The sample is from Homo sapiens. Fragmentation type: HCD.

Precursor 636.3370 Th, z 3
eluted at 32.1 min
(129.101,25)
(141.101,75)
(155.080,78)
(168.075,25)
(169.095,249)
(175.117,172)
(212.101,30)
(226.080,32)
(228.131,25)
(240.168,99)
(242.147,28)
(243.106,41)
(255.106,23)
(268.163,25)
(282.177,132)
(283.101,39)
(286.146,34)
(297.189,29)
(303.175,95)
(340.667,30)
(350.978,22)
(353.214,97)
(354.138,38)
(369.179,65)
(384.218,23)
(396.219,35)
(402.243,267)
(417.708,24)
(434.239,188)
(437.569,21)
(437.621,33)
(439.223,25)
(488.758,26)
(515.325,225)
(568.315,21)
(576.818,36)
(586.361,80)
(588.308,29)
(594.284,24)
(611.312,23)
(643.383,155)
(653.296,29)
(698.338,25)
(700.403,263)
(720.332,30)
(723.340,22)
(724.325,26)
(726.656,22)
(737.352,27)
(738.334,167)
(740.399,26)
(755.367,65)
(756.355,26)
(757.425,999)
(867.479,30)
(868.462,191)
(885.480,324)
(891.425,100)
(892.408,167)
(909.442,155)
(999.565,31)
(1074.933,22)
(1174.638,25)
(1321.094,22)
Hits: {"PAIASGNSGPGIQGGGAIVQR": "99%"}
Modified residues: none
Calculated monoisotopic mass: 1906.0021 Da
Precursor mass error: -6.8 ppm
Matched intensity: 80%
Source protein: Aryl hydrocarbon receptor nuclear translocator (ARNT, P27540)
Taxon: Homo sapiens
Labelled peaks: [(141.101, "a2"), (155.080, "int. GP"), (169.095, "b2"), (175.117, "y1"), (212.101, "int. GPG"), (228.131, "int. VQ"), (242.147, "int. IQ"), (243.106, "int. QGG"), (268.163, "int. PGI"), (282.177, "b3"), (286.146, "y2-NH3"), (303.175, "y2"), (353.214, "b4"), (396.219, "int. PGIQ"), (402.243, "y3"), (515.325, "y4"), (568.315, "y12-NH3^2"), (576.818, "y12^2"), (586.361, "y5"), (594.284, "b7-NH3"), (611.312, "b7"), (643.383, "y6"), (698.338, "b8"), (700.403, "y7"), (737.352, "b9-H2O"), (738.334, "b9-NH3"), (740.399, "y8-NH3"), (755.367, "b9"), (757.425, "y8"), (868.462, "y9-NH3"), (885.480, "y9"), (891.425, "b11-H2O"), (892.408, "b11-NH3"), (909.442, "b11")]